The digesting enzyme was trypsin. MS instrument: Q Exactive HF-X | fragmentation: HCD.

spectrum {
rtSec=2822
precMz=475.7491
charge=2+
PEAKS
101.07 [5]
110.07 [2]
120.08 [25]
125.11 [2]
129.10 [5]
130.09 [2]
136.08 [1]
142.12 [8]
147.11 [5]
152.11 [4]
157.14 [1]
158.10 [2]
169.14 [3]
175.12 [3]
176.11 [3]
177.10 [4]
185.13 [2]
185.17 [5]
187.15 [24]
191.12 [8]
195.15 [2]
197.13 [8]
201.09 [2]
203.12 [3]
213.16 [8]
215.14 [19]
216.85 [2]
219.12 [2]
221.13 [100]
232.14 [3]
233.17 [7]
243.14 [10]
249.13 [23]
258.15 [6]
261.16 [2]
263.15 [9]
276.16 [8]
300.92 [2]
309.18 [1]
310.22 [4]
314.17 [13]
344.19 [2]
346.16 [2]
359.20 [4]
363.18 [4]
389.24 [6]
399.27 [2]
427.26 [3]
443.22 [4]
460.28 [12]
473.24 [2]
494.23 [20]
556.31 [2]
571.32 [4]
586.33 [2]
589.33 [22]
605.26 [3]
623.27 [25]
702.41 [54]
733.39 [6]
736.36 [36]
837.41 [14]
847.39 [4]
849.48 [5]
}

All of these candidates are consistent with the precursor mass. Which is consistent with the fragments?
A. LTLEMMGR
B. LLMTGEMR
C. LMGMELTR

LTLEMMGR, choice A. The b and y ions that match come to 8 for A, 2 for B and 3 for C.

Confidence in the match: 0.99
What each peak is:
- y1 +R, 175.12
- y2 +G, 232.14
- y3 +M, 363.18
- y4 +M, 494.23
- y5 +E, 623.27
- y6 +L, 736.36
- y7 +T, 837.41
- b2 +LT, 215.14
- y1-NH3, 158.10
- y3-NH3, 346.16
- y5-H2O, 605.26
- b2-H2O, 197.13
- b3-H2O, 310.22
- a2, 187.15
- internal TLE, 344.19
Further peaks fit a co-eluting peptide: AFFLNPDK (2+, m/z 476.26): y1 147.11, b2 219.12, y3 359.20, y4 473.24, y5 586.33, y6 733.39